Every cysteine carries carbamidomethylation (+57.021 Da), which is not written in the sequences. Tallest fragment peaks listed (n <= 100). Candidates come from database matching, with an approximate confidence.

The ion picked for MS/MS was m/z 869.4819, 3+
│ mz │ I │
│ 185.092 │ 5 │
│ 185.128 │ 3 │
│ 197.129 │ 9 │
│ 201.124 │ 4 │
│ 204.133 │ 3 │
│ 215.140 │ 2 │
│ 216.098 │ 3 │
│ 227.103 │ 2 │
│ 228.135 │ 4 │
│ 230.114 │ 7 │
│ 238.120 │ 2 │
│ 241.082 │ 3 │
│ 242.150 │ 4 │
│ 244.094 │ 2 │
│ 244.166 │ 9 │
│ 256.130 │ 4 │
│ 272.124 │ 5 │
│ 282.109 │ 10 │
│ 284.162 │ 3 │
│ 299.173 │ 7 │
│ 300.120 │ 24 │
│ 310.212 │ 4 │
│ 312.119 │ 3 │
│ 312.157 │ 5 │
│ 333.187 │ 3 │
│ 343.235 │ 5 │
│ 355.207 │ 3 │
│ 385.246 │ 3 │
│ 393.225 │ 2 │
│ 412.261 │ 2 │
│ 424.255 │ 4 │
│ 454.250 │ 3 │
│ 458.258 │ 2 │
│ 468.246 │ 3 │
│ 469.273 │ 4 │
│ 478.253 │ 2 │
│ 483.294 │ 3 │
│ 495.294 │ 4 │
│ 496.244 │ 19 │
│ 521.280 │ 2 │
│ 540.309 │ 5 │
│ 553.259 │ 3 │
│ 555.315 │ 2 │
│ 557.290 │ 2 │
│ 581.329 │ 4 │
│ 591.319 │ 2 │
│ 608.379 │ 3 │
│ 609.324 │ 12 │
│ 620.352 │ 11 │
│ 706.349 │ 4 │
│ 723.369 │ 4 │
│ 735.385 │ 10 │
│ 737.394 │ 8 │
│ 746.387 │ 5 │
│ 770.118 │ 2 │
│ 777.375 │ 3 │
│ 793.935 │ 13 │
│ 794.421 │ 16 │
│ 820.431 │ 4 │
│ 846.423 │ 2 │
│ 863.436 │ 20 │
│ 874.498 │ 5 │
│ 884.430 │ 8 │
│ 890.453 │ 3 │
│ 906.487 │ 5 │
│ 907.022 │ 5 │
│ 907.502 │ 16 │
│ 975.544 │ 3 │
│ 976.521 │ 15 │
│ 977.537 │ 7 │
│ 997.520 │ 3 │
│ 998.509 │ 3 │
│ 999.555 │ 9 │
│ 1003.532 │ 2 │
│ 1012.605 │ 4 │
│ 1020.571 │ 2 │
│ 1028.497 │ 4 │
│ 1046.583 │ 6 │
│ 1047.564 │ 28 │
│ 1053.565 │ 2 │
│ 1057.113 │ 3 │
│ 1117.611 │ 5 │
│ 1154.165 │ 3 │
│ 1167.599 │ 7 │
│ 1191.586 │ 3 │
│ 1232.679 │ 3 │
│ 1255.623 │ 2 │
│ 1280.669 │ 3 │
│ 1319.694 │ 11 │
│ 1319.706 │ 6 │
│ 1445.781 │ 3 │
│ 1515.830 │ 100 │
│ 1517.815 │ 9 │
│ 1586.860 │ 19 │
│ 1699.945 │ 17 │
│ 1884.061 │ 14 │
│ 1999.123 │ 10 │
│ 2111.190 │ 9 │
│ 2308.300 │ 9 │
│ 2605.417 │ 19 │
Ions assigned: nothing assigned
Proposed sequence: unidentified
Neutral mass: 2605.424 Da

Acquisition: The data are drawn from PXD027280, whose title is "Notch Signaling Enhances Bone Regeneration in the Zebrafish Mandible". Taxon: Danio rerio. The sample: material: regenerating mandible tissue. Cleavage enzyme: trypsin. Instrument | Q Exactive HF. Multiply charged fragments may be listed at their singly charged m/z, since the data were charge-deconvoluted.